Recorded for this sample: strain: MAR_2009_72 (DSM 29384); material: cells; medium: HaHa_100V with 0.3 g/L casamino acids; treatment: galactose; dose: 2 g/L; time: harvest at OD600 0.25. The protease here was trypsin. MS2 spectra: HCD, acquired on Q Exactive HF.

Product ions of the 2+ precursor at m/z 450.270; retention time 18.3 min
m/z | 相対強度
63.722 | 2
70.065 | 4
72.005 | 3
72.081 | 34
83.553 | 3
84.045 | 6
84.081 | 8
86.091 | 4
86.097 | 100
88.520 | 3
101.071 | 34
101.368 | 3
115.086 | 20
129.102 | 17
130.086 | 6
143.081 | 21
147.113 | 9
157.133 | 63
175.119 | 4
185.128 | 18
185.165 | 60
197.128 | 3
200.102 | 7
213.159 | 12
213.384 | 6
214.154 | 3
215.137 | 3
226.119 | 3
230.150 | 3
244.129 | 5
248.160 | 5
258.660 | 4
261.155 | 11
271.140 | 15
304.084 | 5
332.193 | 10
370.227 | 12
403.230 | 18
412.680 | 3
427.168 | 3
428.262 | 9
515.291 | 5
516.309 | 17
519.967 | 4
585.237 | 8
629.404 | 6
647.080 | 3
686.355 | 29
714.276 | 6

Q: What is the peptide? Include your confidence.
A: AAQIIAANK
How sure: 0.99

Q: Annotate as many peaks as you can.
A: y1 at 147.113; y2 at 261.155; y3 at 332.193; y4 at 403.230; y5 at 516.309; y5^2 at 258.660; b2 at 143.081; b3 at 271.140; y1-H2O at 129.102; y1-NH3 at 130.086; y2-NH3 at 244.129; a2 at 115.086; immonium Q-NH3 at 84.045; immonium K-NH3 at 84.081; immonium L/I at 86.097; immonium Q at 101.071

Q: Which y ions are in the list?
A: y1, y2, y3, y4 and y5.

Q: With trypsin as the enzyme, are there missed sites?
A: Zero.